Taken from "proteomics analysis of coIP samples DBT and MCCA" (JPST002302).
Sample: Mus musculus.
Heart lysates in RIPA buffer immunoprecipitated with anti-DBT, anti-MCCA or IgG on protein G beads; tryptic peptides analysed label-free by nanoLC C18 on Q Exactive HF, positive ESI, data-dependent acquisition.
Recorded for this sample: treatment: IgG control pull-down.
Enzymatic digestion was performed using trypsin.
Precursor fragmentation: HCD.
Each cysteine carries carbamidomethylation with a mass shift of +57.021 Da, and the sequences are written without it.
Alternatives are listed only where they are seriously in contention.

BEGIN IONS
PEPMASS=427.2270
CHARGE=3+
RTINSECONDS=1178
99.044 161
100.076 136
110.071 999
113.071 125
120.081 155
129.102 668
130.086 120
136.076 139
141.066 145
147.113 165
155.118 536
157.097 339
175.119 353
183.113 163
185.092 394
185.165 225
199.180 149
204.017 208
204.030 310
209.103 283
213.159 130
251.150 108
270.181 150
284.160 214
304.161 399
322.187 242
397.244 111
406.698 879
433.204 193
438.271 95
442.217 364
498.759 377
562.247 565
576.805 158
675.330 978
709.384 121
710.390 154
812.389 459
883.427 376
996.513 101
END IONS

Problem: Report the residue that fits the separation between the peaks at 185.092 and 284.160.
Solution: Delta = 99.068; match: valine (V) (residue mass 99.068).

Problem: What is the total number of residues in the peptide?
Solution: Number of residues: 11.

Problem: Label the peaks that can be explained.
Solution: a1 at 100.08 | immonium H at 110.07 | a2 at 157.10 | y1 at 175.12 | b2 at 185.09 | internal VL-CO at 185.17 | internal AH at 209.10 | internal VL at 213.16 | internal HL at 251.15 | internal GVL at 270.18 | b3 at 284.16 | y2 at 304.16 | internal LAH at 322.19 | b4 at 397.24 | y6++ at 406.70 | y3 at 433.20 | y7++ at 442.22 | y8++ at 498.76 | y4 at 562.25 | y10++ at 576.81 | y5 at 675.33 | y6 at 812.39 | y7 at 883.43 | y8 at 996.51

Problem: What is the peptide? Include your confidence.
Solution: (+26.02)-TGVLAHLEEER (0.85)

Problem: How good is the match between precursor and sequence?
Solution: A theoretical m/z of 427.2262 puts the error at +1.8 ppm.